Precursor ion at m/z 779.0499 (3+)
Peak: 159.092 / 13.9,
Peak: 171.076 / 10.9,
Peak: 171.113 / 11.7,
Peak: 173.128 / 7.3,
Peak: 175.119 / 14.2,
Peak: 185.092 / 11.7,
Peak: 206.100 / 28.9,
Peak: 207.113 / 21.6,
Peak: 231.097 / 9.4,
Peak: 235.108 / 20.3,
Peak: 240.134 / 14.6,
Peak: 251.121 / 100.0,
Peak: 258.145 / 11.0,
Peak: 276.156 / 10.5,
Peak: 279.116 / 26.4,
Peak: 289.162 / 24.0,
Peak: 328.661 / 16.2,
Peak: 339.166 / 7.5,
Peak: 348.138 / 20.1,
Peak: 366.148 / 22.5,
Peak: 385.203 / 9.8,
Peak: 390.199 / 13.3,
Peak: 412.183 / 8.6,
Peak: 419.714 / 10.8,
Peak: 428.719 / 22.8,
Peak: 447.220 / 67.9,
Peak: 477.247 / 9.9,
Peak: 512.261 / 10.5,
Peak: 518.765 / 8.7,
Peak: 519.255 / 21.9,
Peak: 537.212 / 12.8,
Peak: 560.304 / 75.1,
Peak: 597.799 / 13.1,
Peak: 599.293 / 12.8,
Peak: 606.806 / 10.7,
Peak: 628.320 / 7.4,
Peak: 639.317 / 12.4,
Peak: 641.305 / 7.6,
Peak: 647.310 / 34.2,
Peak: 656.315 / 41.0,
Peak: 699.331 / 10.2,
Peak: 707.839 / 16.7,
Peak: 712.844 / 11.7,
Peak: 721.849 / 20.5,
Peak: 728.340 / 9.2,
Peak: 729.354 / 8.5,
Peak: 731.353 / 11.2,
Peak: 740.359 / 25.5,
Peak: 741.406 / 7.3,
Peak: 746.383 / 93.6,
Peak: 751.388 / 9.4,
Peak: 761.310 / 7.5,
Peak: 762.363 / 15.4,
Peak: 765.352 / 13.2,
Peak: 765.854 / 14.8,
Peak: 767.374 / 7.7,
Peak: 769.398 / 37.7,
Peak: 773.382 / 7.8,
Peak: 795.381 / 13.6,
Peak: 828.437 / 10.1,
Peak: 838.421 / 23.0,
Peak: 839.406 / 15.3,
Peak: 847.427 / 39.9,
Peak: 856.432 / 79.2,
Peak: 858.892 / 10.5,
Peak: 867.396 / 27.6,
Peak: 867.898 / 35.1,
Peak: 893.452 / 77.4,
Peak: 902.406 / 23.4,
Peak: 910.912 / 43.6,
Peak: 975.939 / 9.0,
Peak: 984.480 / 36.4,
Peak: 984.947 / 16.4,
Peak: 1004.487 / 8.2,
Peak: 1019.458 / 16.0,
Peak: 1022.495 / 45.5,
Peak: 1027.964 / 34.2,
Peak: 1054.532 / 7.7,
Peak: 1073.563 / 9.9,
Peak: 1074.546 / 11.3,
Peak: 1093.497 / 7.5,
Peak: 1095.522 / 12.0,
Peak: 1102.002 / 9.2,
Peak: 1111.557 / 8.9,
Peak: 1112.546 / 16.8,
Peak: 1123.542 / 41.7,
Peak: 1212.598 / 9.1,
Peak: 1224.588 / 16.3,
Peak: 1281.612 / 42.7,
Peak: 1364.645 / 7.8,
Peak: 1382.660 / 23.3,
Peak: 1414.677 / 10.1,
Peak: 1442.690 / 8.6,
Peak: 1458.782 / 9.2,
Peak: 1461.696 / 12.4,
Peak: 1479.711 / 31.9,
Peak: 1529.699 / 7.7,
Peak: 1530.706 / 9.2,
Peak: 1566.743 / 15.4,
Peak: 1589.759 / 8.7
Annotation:
159.092: W immonium
171.113: int LG
185.092: int SP
231.097: int TE
240.134: b2-H2O
258.145: b2
276.156: y2
328.661: b6++
385.203: b7++
390.199: y3
419.714: b8-H2O++
428.719: b8++
447.220: y4
477.247: b9++
518.765: b10-H2O++
519.255: b5
560.304: y5
597.799: b12-H2O++
606.806: b12++
628.320: a6
641.305: y11++
656.315: b6
712.844: b14-H2O++
721.849: b14++
729.354: y6-NH3
731.353: y13-H2O++
740.359: y13++
741.406: a7
746.383: y6
751.388: b7-H2O
769.398: b7
773.382: precursor-NH3+++
795.381: b15++
828.437: a8
838.421: b8-H2O
839.406: b8-NH3
856.432: b8
893.452: y7
1004.487: y8-H2O
1022.495: y8
1054.532: b10
1111.557: b11
1123.542: y9
1212.598: b12
1224.588: y10
1281.612: y11
1364.645: y12-H2O
1382.660: y12
1442.690: b14
1461.696: y13-H2O
1479.711: y13
1566.743: y14
1589.759: b15
Proposed peptides:
1. KEGFGHLSPTGTTEFWLGNEK (prob. 99%)
Elemental formula: C106H155N27O33 | Theoretical neutral mass: 2334.1281 Da | Share of listed intensity explained: 57% | Specificity: one end was not made by the enzyme

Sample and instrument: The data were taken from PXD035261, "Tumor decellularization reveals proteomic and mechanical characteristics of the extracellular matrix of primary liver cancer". The sample material stems from Homo sapiens. Protease used: trypsin. Which instrument and fragmentation? Orbitrap Fusion Lumos and HCD.